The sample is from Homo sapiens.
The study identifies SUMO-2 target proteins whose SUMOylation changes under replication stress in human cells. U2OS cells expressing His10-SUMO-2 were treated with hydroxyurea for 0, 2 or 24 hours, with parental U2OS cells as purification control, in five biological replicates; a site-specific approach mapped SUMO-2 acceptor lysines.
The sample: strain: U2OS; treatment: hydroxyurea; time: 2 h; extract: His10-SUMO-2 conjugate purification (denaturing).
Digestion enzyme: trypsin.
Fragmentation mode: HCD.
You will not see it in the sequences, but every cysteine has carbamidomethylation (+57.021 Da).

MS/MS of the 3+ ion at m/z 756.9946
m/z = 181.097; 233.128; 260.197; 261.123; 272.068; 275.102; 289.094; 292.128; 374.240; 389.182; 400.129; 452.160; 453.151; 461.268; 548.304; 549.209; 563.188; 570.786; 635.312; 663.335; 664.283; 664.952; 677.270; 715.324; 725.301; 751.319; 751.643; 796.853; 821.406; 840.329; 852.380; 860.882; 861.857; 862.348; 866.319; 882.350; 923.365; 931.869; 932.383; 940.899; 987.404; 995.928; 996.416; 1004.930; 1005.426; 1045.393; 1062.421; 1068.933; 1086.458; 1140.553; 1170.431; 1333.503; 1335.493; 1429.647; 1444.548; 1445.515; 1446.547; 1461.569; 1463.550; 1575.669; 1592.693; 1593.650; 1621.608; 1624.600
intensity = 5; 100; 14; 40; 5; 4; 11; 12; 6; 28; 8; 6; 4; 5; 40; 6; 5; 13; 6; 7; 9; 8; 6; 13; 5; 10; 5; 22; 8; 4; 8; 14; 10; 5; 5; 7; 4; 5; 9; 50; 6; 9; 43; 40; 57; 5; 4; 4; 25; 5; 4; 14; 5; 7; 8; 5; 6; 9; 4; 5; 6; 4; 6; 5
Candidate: PYQCQYCEYRSADSSNLK
Conf.: 99%
Lower-ranked matches: none in contention
Formula: C95H141N27O34S2 | Error: +1.9 ppm | Matched intensity: 78% | Backbone bonds with an ion: 14 of 17 | Neutral mass: 2267.962 Da
What each peak is: 260.197 y2, 374.240 y3, 461.268 y4, 548.304 y5, 663.335 y6, 821.406 y8, 1140.553 y10, 570.786 y10^2, 635.312 y11^2, 1429.647 y12, 715.324 y12^2, 1592.693 y13, 796.853 y13^2, 860.882 y14^2, 940.899 y15^2, 1004.930 y16^2, 1086.458 y17^2, 261.123 b2, 389.182 b3, 549.209 b4, 677.270 b5, 840.329 b6, 1575.669 y13-17, 852.380 y14-17^2, 932.383 y15-17^2, 995.928 y16-18^2, 996.416 y16-17^2, 233.128 a2, 751.319 parent-17^3, 289.094 internal QC, 292.128 internal YQ, 452.160 internal YQC, 1005.426 y16^2 M+1